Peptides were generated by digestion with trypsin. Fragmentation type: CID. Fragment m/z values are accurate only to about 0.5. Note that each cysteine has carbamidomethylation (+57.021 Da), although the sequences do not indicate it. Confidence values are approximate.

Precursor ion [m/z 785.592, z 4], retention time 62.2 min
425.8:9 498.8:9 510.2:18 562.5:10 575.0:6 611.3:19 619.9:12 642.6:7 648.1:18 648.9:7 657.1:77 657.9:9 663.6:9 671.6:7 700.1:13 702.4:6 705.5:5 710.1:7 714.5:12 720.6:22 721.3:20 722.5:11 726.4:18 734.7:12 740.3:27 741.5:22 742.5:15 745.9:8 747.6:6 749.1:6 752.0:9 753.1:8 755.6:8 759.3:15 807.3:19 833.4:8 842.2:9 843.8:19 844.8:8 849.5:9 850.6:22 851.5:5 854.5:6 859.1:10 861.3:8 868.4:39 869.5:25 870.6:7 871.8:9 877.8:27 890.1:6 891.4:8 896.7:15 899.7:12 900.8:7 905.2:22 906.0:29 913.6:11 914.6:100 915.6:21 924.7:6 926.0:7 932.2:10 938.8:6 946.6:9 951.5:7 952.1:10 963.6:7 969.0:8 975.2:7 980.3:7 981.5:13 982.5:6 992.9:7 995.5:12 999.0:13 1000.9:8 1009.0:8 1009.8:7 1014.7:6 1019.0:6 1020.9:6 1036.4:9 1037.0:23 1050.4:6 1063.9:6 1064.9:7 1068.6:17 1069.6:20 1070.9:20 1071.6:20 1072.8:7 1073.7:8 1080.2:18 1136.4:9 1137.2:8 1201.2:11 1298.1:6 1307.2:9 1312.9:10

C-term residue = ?
Lysine [K].

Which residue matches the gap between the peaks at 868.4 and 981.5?
Spacing 113.1 -> leucine or isoleucine (L/I), residue mass 113.1.

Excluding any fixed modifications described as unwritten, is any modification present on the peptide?
No modifications to list.

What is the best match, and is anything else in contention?
CKLEEMGFQDSDGDSQPFSLQETYEAK
Confidence: high, 99%
Competing matches: nothing close

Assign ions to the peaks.
y4 510.2, b9^2 562.5, y5 611.3, b10^2 619.9, y11^2 657.1, y6 740.3, b14^2 807.3, y15^2 or b15^2 850.6, y7 868.4, y7 isotope 869.5, b16^2 914.6, y17^2 951.5, y8 981.5, y8 isotope 982.5, y18^2 1009.0, b18^2 1036.4, y9 1068.6, b20^2 1136.4